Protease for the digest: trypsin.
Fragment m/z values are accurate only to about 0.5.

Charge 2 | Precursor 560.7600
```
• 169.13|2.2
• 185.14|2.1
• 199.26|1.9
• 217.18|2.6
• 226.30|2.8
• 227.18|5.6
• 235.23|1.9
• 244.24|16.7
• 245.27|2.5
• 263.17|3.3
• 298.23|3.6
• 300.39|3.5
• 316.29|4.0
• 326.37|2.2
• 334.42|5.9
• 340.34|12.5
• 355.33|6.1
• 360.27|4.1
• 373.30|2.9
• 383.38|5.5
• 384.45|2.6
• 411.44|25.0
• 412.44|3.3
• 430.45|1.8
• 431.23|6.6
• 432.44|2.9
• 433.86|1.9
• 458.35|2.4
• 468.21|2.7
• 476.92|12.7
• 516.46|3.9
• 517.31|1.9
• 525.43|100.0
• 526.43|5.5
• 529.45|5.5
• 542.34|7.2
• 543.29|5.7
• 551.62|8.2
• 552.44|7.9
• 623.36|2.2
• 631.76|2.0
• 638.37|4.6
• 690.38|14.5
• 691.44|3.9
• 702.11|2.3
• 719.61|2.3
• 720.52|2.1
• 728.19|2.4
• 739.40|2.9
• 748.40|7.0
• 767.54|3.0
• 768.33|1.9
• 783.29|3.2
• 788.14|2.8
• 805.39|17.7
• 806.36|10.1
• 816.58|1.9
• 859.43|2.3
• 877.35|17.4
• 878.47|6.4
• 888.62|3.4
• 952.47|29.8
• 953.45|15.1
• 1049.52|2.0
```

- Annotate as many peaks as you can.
  - 244.24: y2 +PK
- 373.30: y3 +E
- 690.38: y5 +MW
- 805.39: y6 +D
- 952.47: y7 +F
- 476.92: y7^2
- 1049.52: y8 +P
- 525.43: y8^2
- 169.13: b2 +AP
- 316.29: b3 +F
- 431.23: b4 +D
- 748.40: b6 +MW
- 877.35: b7 +E
- 227.18: y2-NH3
- 355.33: y3-H2O
- 542.34: y4-NH3
- 298.23: b3-H2O
- 859.43: b7-H2O
- 551.62: precursor-H2O^2
- 691.44: y5 isotope
- 806.36: y6 isotope
- 878.47: b7 isotope
- 953.45: y7 isotope

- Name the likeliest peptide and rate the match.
  APFDMWEPK
Confidence: 0.99

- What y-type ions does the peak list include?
  y2, y3, y5, y6, y7 and y8.

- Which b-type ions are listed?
  b2, b3, b4, b6 and b7.

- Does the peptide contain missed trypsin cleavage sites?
  There are none.

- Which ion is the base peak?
  The m/z 525.43 peak is y8^2, meaning the last 8 residues (PFDMWEPK), charge 2+.